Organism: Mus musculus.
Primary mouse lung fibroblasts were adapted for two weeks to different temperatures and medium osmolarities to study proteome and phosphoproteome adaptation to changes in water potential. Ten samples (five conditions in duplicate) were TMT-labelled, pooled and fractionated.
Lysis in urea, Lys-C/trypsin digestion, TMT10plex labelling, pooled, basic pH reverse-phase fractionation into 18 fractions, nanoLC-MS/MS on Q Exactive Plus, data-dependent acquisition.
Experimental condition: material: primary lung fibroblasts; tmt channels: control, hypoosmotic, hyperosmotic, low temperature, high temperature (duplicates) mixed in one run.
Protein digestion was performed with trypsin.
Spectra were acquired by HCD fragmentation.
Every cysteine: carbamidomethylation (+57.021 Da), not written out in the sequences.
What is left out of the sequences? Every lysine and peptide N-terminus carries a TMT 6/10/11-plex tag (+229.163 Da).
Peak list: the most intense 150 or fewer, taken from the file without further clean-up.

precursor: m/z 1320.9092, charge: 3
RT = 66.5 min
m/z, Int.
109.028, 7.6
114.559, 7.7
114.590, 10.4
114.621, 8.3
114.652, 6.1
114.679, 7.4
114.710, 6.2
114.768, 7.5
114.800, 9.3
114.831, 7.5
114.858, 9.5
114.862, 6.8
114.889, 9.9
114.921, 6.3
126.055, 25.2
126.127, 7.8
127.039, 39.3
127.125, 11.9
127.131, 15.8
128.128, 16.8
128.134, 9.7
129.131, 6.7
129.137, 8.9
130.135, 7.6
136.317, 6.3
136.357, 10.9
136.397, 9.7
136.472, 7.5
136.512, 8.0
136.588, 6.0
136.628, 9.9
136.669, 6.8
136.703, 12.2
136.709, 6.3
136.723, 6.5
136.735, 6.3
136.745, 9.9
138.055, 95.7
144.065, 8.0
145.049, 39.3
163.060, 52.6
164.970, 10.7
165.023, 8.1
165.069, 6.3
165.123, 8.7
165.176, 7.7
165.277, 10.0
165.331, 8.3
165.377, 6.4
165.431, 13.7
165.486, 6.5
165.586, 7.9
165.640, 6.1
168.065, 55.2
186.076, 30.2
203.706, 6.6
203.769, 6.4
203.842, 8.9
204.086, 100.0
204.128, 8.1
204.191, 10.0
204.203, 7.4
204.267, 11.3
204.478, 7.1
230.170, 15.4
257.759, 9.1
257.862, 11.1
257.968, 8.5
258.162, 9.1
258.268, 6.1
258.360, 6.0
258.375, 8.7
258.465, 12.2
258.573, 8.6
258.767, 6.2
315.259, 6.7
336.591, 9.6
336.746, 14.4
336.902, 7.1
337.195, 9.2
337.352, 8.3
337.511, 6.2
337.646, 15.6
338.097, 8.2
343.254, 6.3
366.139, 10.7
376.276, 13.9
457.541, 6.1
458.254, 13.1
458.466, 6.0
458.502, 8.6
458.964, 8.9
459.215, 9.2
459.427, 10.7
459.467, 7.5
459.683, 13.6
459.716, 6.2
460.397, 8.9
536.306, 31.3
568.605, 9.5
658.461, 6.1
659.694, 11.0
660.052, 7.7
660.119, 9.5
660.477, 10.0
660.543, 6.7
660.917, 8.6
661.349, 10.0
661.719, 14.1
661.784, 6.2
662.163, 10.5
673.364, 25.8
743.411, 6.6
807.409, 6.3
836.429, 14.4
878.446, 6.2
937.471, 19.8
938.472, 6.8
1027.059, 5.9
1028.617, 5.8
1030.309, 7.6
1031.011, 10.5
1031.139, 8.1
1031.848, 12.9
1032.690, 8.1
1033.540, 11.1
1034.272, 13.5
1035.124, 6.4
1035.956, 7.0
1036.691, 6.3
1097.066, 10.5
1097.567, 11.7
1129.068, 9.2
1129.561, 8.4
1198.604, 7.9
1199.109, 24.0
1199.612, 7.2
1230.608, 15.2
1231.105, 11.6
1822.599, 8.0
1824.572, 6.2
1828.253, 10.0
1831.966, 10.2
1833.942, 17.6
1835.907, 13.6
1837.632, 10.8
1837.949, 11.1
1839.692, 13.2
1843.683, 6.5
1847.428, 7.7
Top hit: LM(ox)STEASQN(HexNAc2Hex8)ITYHCK with an M+1 precursor
P(correct): 0.90
Modifications: oxidation on M2 and an N-glycan of composition HexNAc2Hex8 on N9; Formula: C154[13C]8H265N25[15N]2O81S2; Monoisotopic mass: 3958.7098 Da; Matched intensity: 33%; Protein: Collagen alpha-1(I) chain (Col1a1, P11087); Measured neutral mass: 3959.706 Da (M+1 peak)
Peak annotations: 126.13 -> reporter ion | 127.13 -> reporter ion | 127.13 -> reporter ion | 128.13 -> reporter ion | 128.13 -> reporter ion | 129.13 -> reporter ion | 129.14 -> reporter ion | 130.14 -> reporter ion | 138.06 -> HexNAc fragment | 144.07 -> HexNAc fragment | 168.07 -> HexNAc-2H2O | 186.08 -> HexNAc-H2O | 204.09 -> HexNAc | 230.17 -> tag ion | 315.26 -> a1+ | 366.14 -> HexHexNAc | 376.28 -> y1+ | 536.31 -> y2+ | 673.36 -> y3+ | 743.41 -> b5-CH4SO+ | 836.43 -> y4+ | 937.47 -> y5+ | 938.47 -> y5+ iso1 | 1033.54 -> y6-NH3+ | 1129.07 -> Y0++ | 1129.56 -> Y0++ iso1 | 1230.61 -> Y1++ | 1231.11 -> Y1++ iso1